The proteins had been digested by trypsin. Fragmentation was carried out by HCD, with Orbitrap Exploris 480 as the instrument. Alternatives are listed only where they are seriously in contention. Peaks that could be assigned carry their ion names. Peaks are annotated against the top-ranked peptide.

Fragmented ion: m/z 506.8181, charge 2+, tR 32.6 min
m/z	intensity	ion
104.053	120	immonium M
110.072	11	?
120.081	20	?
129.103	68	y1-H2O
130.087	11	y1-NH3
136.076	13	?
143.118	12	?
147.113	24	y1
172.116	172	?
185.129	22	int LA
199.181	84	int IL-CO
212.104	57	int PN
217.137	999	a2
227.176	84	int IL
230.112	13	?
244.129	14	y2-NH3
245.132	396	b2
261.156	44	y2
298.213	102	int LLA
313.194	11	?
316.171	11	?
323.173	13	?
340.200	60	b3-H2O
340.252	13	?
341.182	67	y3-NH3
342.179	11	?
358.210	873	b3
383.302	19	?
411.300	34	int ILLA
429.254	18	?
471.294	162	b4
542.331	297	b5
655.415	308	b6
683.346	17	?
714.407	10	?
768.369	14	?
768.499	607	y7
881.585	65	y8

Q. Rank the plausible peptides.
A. MILLALPNK - 99%